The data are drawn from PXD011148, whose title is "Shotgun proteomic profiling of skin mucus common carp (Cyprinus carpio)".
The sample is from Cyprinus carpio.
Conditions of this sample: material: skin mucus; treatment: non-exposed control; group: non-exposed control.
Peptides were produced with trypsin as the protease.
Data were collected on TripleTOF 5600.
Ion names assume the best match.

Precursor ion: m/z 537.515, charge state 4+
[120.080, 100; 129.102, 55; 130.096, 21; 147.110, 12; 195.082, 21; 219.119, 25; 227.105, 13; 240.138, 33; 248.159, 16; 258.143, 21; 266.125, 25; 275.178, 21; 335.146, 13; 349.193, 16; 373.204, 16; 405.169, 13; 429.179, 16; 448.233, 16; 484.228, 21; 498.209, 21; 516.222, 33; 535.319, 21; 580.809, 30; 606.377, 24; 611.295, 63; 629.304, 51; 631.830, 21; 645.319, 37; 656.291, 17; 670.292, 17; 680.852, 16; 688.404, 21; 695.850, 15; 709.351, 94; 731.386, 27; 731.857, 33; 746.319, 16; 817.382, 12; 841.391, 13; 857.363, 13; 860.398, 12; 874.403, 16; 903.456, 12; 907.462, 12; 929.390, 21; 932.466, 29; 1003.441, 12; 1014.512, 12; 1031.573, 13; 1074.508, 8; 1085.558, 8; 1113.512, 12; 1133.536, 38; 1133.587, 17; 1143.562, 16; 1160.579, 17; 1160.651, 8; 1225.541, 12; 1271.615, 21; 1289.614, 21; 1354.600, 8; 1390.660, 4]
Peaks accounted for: 709.351 = y13 2+, 611.295 = b6-H2O, 129.102 = y1-H2O, 629.304 = b6, 645.319 = y11 2+, 516.222 = b5, 580.809 = y10 2+, 932.466 = y8, 266.125 = b3, 258.143 = y5-NH3 2+, 688.404 = y6, 1271.615 = y11-H2O, 498.209 = b5-H2O, 1289.614 = y11, 1160.579 = y10, 248.159 = y2, 680.852 = y12 2+, 1143.562 = y10-NH3, 147.110 = y1, 1014.512 = y9-NH3
Leading candidate: GHAYSITGAEEVEDRGNLTK, confident
Calculated monoisotopic mass: 2146.0291 Da; Bond coverage: 11 of 19; Observed mass: 2146.031 Da; Residues the ladder does not order: G1-A3, Y4-S5, E11-V12, E13-D14, R15-L18